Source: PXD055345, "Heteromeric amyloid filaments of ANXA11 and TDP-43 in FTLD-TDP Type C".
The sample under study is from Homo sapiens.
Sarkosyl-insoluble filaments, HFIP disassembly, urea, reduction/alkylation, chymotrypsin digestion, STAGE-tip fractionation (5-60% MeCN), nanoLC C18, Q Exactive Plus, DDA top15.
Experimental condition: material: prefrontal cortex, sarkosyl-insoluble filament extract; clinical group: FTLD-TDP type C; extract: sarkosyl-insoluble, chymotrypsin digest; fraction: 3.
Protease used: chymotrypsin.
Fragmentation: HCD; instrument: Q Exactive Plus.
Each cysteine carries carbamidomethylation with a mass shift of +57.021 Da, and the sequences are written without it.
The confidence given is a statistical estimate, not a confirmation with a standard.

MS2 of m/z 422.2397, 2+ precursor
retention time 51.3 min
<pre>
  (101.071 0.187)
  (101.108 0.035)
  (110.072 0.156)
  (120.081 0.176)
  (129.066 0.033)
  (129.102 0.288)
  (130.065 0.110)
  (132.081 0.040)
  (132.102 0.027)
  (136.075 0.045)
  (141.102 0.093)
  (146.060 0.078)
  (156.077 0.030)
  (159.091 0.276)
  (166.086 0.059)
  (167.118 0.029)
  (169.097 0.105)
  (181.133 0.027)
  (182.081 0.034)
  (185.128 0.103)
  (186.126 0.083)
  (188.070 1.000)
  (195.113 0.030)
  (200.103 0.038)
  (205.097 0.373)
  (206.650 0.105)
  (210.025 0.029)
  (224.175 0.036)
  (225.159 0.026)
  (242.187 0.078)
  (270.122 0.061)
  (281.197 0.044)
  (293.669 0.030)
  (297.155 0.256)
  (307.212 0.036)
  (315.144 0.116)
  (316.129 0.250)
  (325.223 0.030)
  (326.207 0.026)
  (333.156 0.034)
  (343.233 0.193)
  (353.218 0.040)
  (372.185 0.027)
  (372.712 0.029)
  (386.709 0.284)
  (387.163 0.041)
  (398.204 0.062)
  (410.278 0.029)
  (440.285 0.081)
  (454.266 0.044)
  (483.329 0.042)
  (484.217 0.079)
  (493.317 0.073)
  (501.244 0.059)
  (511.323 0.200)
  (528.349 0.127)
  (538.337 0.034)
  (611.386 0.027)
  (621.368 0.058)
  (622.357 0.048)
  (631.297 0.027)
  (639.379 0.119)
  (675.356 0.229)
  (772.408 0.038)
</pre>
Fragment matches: y1 = 205.097 | y2 = 333.156 | y4 = 501.244 | b2 = 242.187 | b3 = 343.233 | b4 = 440.285 | b5 = 511.323 | b6 = 639.379 | y2-H2O = 315.144 | y2-NH3 = 316.129 | y3-NH3 = 387.163 | y4-NH3 = 484.217 | b2-H2O = 224.175 | b2-NH3 = 225.159 | b3-H2O = 325.223 | b3-NH3 = 326.207 | b5-H2O = 493.317 | b6-H2O = 621.368 | b6-NH3 = 622.357 | a1 = 101.108 | a5 = 483.329 | a6 = 611.386 | PAQ internal = 297.155 | TPAQ internal = 398.204 | imm Q = 101.071 | imm W = 159.091
Peptide call: KLTPAQW
Conf.: almost certain
Also possible: none found
Elemental formula: C40H62N10O10
Monoisotopic mass: 842.4650 Da
Precursor error: -0.2 ppm
Intensity explained: 43%
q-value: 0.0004
Measured neutral mass: 842.465 Da
Residues whose order the peaks leave open: K1-L2